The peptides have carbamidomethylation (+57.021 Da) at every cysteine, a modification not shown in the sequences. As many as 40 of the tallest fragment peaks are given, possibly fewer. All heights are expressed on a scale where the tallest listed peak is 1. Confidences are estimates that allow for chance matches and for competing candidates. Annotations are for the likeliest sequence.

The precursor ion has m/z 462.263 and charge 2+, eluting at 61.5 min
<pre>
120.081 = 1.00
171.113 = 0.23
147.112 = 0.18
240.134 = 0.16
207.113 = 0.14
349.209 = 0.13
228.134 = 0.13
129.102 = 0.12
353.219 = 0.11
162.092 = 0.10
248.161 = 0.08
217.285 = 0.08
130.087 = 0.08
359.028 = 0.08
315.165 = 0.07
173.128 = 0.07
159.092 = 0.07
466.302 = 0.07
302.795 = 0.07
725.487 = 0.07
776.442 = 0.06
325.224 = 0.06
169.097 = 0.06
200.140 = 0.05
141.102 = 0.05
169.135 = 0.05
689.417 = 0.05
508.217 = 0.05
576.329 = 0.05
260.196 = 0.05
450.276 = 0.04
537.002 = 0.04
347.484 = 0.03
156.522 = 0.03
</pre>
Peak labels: y1 +K at 147.11, y2 +T at 248.16, y3 +T at 349.21, y5 +NI at 576.33, y6 +L at 689.42, y7 +S at 776.44, y1-H2O at 129.10, y1-NH3 at 130.09, a2 at 207.11, int. LN-CO at 200.14, int. LN at 228.13, int. SLN at 315.17, F immonium at 120.08
Putative peptide: FSLNITTK [high, 99%]
Modified residues: none | Calculated monoisotopic mass: 922.5124 Da | Share of listed intensity explained: 58% | Bond coverage: 6 of 7 | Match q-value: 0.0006 | Protein match: 3-isopropylmalate dehydrogenase (leuB, B4F195) | Location: 34-41 | Taxon: Proteus mirabilis | Neutral mass: 922.511 Da | Order not shown by the fragments: N4-I5

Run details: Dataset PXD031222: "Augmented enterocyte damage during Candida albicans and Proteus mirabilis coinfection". Species in the dataset: Candida albicans and Proteus mirabilis HI4320. Experimental condition: strain: HI4320; medium: KBM cell culture medium; treatment: none (unconditioned medium); time: 5 h. Cleaved with trypsin. Mass spectrometer: Q Exactive HF.